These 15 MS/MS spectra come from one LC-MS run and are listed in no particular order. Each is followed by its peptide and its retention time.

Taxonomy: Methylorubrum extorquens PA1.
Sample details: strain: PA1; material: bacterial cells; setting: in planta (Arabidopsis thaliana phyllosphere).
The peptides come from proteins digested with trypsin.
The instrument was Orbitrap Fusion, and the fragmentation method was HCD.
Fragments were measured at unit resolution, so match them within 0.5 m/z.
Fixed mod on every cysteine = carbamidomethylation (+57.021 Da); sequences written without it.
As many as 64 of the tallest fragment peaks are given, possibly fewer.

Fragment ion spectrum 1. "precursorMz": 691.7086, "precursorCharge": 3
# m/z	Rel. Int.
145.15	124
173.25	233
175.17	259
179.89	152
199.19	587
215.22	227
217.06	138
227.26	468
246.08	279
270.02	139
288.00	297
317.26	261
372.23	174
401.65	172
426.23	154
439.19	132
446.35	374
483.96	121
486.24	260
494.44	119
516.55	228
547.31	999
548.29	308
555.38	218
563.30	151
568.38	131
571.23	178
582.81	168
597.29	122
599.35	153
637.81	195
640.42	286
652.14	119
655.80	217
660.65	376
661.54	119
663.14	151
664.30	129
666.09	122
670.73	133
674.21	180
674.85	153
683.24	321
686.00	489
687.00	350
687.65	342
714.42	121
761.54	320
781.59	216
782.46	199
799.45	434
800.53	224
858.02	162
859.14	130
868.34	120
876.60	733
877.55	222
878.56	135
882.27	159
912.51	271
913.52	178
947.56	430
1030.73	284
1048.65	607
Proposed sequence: ILAESGLDLITADTLTEAAR
ID confidence: 0.99
Annotation: y1 (175.17); a2 (199.19); b2 (227.26); y2 (246.08); y3 (317.26); y4 (446.35); y5 (547.31); y5 iso1 (548.29); b12²⁺ (599.35); y12²⁺ (637.81); p-H2O³⁺ (686.00); y7 (761.54); b8 (799.45); b8 iso1 (800.53); y8 (876.60); y8 iso1 (877.55); b9 (912.51); b9 iso1 (913.52); y9 (947.56); y10 (1048.65)
Elution time: 93.0 minutes

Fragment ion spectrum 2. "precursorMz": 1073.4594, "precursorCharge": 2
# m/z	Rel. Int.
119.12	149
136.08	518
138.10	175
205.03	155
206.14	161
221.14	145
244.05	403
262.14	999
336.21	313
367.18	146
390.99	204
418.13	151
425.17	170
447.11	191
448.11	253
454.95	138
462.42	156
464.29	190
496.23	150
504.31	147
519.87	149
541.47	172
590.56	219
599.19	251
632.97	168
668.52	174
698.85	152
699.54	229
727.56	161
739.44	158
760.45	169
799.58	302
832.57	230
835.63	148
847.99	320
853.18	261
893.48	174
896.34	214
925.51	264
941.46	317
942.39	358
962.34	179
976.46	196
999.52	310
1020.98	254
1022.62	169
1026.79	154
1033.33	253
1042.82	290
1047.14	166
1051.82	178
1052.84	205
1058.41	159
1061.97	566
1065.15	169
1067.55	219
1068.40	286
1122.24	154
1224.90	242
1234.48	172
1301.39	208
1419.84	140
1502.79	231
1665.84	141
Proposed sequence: RAYGGYSWGGPAYDYGYGW
ID confidence: 0.99
Annotation: Imm-Y (136.08); y1 (205.03); y2-H2O (244.05); y2 (262.14); b3 (390.99); y3 (425.17); b4 (448.11); y4-H2O (464.29); b6 (668.52); y6 (760.45); b8 (941.46); y8-H2O (976.46)
Elution time: 83.6 minutes

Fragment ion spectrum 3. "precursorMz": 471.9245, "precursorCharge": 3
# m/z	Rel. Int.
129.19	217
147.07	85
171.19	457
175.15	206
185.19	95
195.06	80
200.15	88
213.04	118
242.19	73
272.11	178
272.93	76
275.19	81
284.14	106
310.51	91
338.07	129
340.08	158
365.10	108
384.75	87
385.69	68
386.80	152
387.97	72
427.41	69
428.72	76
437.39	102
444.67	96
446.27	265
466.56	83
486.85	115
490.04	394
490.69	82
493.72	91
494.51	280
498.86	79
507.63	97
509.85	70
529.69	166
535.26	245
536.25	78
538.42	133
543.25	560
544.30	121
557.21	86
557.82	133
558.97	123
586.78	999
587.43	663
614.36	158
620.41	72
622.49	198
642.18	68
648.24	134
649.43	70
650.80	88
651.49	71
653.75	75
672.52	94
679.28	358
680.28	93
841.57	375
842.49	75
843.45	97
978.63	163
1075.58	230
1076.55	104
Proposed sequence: LGAPPHGGIAPGVDR
ID confidence: 0.99
Annotation: b2 (171.19); y1 (175.15); b3 (242.19); y2-H2O or y5²⁺ (272.11); b10-H2O²⁺ (427.41); y4 (446.27); y10²⁺ (490.04); y11²⁺ (538.42); y5 (543.25); y5 iso1 (544.30); y12²⁺ (586.78); y6 (614.36); b14²⁺ (620.41); y13²⁺ (622.49); y14²⁺ (650.80); y9 (841.57); y9 iso1 (842.49); y10 (978.63); y11 (1075.58); y11 iso1 (1076.55)
Elution time: 32.7 minutes

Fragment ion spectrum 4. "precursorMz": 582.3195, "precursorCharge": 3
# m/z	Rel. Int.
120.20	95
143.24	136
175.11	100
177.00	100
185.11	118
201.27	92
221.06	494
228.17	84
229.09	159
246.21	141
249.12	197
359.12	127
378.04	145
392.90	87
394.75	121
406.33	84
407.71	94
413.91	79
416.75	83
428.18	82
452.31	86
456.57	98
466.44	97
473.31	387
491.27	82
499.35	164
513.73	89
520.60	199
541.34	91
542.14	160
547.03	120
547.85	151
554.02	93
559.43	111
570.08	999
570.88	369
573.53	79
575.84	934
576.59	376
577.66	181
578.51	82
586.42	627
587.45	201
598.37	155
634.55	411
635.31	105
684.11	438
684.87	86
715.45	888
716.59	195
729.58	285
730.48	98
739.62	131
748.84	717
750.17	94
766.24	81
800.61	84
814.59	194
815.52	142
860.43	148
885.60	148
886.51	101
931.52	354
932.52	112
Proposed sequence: VADKLAMMAVEINIAR
ID confidence: 0.99
Annotation: a2 (143.24); y1 (175.11); y2-H2O (228.17); y2 (246.21); b9²⁺ (466.44); y4 (473.31); a5 (499.35); p-H2O³⁺ (576.59); y5 (586.42); y5 iso1 (587.45); b6 (598.37); y6 (715.45); y6 iso1 (716.59); b7 (729.58); y7 (814.59); b8 (860.43); y8 (885.60); y8 iso1 (886.51); b9 (931.52); b9 iso1 (932.52)
Elution time: 72.1 minutes

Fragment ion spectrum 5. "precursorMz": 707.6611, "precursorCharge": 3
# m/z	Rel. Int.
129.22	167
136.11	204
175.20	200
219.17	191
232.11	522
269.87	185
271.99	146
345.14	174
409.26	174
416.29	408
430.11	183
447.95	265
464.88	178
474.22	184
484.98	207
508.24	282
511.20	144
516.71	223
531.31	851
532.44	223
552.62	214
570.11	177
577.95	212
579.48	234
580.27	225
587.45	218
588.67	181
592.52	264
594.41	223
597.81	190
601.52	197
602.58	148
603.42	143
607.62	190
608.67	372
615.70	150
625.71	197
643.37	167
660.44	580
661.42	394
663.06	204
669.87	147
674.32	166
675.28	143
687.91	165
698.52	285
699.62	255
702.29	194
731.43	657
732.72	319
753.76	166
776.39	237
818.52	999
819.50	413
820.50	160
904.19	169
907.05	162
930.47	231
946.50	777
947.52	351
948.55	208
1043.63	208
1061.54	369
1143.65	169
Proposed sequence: TIHTYCGNLDGASAEDALGR
ID confidence: 0.99
Annotation: Imm-Y (136.11); y1 (175.20); y2 (232.11); y3 (345.14); y4 (416.29); b8²⁺ or y10²⁺ (474.22); y5 (531.31); y5 iso1 (532.44); b10-H2O²⁺ or y12-NH3²⁺ (579.48); y6-NH3 or b12-H2O²⁺ (643.37); y6 (660.44); y19³⁺ (674.32); y7 (731.43); b6 (776.39); y8 (818.52); y8 iso1 (819.50); b8-NH3 (930.47); y10 (946.50); y11 (1061.54)
Elution time: 48.0 minutes

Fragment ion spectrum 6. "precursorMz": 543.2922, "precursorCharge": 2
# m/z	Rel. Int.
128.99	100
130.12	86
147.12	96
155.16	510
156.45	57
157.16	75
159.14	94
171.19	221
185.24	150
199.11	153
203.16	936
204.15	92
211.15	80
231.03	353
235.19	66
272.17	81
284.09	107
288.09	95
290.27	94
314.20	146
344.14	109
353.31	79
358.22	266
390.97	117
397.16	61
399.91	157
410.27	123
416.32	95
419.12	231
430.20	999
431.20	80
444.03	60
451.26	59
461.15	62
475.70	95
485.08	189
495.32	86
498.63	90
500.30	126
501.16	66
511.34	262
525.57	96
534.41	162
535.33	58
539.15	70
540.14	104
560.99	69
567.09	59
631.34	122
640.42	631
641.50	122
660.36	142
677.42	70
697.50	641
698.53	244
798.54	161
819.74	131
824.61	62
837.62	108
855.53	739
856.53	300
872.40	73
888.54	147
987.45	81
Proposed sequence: VMGTGPIPASR
ID confidence: 0.99
Annotation: y1-H2O (157.16); a2 (203.16); b2 (231.03); y5²⁺ (272.17); b3 (288.09); y8²⁺ (399.91); y4 (430.20); y4 iso1 (431.20); p-H2O²⁺ (534.41); y6 (640.42); y6 iso1 (641.50); y7 (697.50); y7 iso1 (698.53); y8 (798.54); b9 (824.61); y9 (855.53); y9 iso1 (856.53)
Elution time: 34.3 minutes

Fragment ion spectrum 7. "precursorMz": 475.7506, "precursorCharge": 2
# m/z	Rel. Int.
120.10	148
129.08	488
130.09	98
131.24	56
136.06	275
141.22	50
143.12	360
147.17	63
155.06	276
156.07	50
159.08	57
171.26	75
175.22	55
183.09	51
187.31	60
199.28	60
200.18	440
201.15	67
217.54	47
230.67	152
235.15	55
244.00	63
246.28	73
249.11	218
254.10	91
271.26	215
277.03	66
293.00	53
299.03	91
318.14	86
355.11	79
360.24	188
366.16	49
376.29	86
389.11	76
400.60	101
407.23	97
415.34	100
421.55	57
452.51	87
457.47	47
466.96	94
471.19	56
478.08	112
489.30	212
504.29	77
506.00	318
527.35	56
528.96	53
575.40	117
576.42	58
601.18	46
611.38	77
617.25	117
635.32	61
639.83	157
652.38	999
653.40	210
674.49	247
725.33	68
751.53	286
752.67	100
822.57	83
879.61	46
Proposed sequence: AGAVYENVK
ID confidence: 0.99
Annotation: b2 (129.08); Imm-Y (136.06); y1 (147.17); b3 (200.18); y2 (246.28); a4 (271.26); y3 (360.24); y6²⁺ (376.29); p-H2O²⁺ (466.96); y4 (489.30); y5-NH3 (635.32); y5 (652.38); y5 iso1 (653.40); y6 (751.53); y6 iso1 (752.67); y7 (822.57); y8 (879.61)
Elution time: 20.4 minutes

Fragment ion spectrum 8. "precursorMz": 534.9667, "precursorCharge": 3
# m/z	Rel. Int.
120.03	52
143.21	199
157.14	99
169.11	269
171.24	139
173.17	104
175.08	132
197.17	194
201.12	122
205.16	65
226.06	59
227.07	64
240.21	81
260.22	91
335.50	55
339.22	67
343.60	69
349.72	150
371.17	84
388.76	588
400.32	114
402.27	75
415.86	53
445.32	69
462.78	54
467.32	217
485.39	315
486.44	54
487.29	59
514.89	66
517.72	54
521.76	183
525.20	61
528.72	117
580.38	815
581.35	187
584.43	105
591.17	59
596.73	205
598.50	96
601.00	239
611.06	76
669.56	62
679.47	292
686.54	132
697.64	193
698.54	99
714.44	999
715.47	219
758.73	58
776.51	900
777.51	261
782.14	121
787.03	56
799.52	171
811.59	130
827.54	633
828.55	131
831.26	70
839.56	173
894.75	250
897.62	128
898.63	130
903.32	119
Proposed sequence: SDRELLLPVIYER
ID confidence: 0.99
Annotation: y1-H2O (157.14); y1 or a2 (175.08); y6²⁺ (388.76); y7²⁺ (445.32); b8²⁺ (462.78); y3 (467.32); y4 (580.38); y4 iso1 (581.35); y5 (679.47); b6 (714.44); b6 iso1 (715.47); y12²⁺ (758.73); y6 (776.51); y6 iso1 (777.51); b7 (827.54); b7 iso1 (828.55)
Elution time: 68.6 minutes

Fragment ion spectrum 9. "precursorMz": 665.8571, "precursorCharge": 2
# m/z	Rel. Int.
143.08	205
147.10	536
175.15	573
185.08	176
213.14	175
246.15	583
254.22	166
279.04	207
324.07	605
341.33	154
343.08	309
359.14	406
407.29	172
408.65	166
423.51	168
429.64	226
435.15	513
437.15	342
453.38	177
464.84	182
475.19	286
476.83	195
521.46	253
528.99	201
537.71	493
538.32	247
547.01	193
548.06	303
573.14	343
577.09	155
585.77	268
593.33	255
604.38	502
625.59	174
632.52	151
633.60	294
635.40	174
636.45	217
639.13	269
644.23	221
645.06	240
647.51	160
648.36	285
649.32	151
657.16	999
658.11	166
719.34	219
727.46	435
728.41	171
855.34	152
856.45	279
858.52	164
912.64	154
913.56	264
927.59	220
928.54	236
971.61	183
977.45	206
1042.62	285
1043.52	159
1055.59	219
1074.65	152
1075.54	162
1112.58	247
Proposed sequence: ASLAIRDEAQTR
ID confidence: 0.99
Annotation: y1 (175.15); b3-H2O (254.22); b4 (343.08); y4 (475.19); y5 (604.38); p-H2O²⁺ (657.16); y6 (719.34); b7 (727.46); b7 iso1 (728.41); b8 (856.45); b9 (927.59); b10 (1055.59)
Elution time: 23.2 minutes

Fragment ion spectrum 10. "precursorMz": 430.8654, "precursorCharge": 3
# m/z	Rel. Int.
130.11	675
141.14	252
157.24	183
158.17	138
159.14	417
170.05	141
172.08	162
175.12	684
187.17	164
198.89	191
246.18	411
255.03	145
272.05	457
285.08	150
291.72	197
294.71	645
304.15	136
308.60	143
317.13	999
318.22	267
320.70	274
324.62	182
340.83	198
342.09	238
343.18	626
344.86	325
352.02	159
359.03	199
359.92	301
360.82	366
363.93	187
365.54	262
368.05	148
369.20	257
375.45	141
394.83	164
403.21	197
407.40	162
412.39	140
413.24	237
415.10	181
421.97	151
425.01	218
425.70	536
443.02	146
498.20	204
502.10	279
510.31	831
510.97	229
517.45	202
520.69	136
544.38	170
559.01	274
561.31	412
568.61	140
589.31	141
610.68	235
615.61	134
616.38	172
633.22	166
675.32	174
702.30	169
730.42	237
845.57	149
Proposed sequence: ADRSWNEDAAR
ID confidence: 0.99
Annotation: Imm-W (159.14); b3²⁺ (172.08); y1 (175.12); b2 (187.17); y2 (246.18); b5²⁺ (308.60); y3 (317.13); b3 (343.18); b4-NH3 (413.24); p-H2O³⁺ (425.01); b10²⁺ (559.01); y5 (561.31); b5 (616.38); y6 (675.32); b6 (730.42)
Elution time: 15.3 minutes

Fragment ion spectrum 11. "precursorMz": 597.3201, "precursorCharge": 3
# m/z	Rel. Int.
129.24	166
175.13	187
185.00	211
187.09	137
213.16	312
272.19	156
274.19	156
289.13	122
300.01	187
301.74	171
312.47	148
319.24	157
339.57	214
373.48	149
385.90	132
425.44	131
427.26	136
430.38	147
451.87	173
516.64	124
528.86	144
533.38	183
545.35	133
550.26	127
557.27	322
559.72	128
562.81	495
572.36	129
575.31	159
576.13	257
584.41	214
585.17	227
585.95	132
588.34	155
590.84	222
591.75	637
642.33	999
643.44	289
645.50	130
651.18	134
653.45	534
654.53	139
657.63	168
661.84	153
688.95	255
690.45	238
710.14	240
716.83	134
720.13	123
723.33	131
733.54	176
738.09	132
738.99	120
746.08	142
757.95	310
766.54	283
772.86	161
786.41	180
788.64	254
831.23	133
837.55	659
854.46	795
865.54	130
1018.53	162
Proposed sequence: HTETALLAVPDPDAALR
ID confidence: 0.99
Annotation: y1 (175.13); y4 (430.38); y5 (545.35); p-H2O³⁺ (591.75); y6 (642.33); y6 iso1 (643.44); b6 (653.45); b6 iso1 (654.53); b7 (766.54); b8 (837.55); y8 (854.46)
Elution time: 65.0 minutes

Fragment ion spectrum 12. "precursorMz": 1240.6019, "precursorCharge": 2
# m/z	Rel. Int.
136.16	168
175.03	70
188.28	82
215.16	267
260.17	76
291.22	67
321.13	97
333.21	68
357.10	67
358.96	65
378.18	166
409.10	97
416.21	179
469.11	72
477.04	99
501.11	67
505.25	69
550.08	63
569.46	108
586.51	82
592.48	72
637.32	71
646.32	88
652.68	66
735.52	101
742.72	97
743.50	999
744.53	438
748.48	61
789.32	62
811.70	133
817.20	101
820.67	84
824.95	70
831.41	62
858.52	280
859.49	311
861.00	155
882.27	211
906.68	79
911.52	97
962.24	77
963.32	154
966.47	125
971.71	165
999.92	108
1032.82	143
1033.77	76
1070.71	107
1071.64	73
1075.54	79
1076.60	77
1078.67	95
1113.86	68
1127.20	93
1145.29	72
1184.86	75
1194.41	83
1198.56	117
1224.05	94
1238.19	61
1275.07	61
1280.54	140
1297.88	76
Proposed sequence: TLYVCASDSDAVQVIDPETGALR
ID confidence: 0.99
Annotation: Imm-Y (136.16); y1 (175.03); b2 (215.16); b3 (378.18); y4 (416.21); b4 (477.04); b5 (637.32); y6 (646.32); y14²⁺ (742.72); y7 (743.50); y7 iso1 (744.53); y8 (858.52); y9 (971.71); y10 (1070.71); y10 iso1 (1071.64); y11 (1198.56); y12 (1297.88)
Elution time: 78.9 minutes

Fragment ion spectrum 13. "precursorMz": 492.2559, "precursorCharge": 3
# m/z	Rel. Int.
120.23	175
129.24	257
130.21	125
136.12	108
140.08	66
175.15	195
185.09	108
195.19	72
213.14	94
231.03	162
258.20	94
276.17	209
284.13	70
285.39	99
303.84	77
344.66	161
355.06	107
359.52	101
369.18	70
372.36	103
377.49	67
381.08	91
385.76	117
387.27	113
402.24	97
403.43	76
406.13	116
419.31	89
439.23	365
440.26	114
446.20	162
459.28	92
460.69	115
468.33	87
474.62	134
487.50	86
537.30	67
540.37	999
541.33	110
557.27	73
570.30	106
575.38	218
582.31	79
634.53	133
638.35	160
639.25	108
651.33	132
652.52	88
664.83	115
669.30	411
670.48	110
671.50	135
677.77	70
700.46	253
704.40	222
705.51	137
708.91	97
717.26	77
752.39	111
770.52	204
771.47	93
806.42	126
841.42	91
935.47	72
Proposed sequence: KKFTEATETYTR
ID confidence: 0.99
Annotation: Imm-F (120.23); b2²⁺ (129.24); Imm-Y (136.12); y1 (175.15); y2-H2O (258.20); y2 (276.17); y6²⁺ (385.76); b3-NH3 (387.27); y3 (439.23); y3 iso1 (440.26); b8²⁺ (468.33); y4 (540.37); y4 iso1 (541.33); b5 (634.53); y5 (669.30); y5 iso1 (670.48); y6 (770.52); y6 iso1 (771.47); b7 (806.42); y7 (841.42); b8 (935.47)
Elution time: 14.6 minutes

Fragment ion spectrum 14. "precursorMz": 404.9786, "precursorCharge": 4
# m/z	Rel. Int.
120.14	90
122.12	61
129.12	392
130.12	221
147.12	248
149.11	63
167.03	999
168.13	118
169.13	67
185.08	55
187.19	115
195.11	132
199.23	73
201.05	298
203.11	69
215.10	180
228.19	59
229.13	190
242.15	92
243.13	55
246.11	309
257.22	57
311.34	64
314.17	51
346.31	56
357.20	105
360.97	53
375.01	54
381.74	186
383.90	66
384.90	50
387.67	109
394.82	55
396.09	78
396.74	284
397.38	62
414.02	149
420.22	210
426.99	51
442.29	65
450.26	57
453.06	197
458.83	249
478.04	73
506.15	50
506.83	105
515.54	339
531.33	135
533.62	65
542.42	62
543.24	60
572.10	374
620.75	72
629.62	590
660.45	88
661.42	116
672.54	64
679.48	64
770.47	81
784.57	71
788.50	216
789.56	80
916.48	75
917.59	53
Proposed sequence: EMVDLLKKEGVEVK
ID confidence: 0.99
Annotation: y1-H2O (129.12); y1 (147.12); y2-H2O (228.19); y2 (246.11); y3-H2O or b9-H2O³⁺ (357.20); y10³⁺ (381.74); y7²⁺ (394.82); y11³⁺ (420.22); y12³⁺ (453.06); y8²⁺ (458.83); y9²⁺ (515.54); y5 (531.33); y10²⁺ (572.10); y11²⁺ (629.62); y6 (660.45); y7-H2O (770.47); y7 (788.50); y7 iso1 (789.56); y8 (916.48); y8 iso1 (917.59)
Elution time: 50.4 minutes

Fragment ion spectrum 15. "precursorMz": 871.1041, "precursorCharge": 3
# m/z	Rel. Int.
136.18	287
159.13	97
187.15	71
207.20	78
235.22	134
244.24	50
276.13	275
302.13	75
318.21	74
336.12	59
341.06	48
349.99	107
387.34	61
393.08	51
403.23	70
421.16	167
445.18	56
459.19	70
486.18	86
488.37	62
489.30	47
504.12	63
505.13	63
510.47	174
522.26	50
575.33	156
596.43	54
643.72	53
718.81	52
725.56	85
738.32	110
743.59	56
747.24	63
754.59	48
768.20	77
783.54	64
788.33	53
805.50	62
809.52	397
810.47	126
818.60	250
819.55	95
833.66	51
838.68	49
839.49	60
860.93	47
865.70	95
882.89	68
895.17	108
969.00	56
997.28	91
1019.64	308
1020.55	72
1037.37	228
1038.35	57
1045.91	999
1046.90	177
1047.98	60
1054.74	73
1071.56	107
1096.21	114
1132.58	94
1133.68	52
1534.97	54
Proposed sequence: SVYATPGFLGGKNWNPIAYSPDTR
ID confidence: 0.99
Annotation: Imm-Y (136.18); b2 (187.15); y2 (276.13); b3 (349.99); b4-H2O (403.23); b4 (421.16); y4 (488.37); b5-H2O (504.12); y9²⁺ (510.47); b5 (522.26); y5 (575.33); y6 (738.32); b8-H2O (805.50); y7 (809.52); y7 iso1 (810.47); y15²⁺ (838.68); y16²⁺ (895.17); y18²⁺ (997.28); y9 (1019.64); y9 iso1 (1020.55); y19²⁺ (1045.91); y20²⁺ (1096.21)
Elution time: 77.9 minutes